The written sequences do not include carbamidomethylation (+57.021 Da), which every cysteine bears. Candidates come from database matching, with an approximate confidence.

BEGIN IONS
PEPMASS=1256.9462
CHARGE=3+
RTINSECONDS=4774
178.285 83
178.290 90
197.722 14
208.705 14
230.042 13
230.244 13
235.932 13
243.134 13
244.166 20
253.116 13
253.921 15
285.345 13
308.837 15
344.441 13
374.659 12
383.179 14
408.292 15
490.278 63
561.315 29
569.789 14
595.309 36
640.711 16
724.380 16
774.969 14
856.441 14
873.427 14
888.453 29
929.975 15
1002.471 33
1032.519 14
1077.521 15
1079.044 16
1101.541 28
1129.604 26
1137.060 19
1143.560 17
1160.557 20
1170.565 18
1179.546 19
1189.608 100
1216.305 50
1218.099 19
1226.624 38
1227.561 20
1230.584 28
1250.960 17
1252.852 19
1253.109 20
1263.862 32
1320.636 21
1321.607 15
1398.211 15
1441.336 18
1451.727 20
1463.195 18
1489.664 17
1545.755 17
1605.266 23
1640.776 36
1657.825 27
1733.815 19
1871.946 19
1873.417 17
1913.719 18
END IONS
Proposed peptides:
  ALLTHLICLGDDEPQVTAYGLEEEVDYYAPAFR, probability 90%
Chemical formula: C170H254N40O55S
Error: +3.7 ppm
Bonds covered: 8 of 32
Species: Escherichia coli
Residues the ladder does not order: A1-E13, P14-V16, T17-E23, D26-Y27, P30-R33
Ions assigned: {"y4": 490.278, "y5": 561.315, "y6": 724.380, "y8": 1002.471, "y9": 1101.541, "y10": 1230.584, "b13": 1451.727, "b16^2+": 888.453, "y14-H2O": 1640.776, "b17-H2O^2+": 929.975}

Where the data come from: The origin of the sample is Escherichia coli. Whole-cell cross-linking of E. coli, RpoB pull-down, digestion, peptide size-exclusion chromatography fractionation; LC-MS/MS on Orbitrap Fusion Lumos. Proteolysis was carried out with trypsin. The instrument was Orbitrap Fusion Lumos, and the fragmentation method was HCD.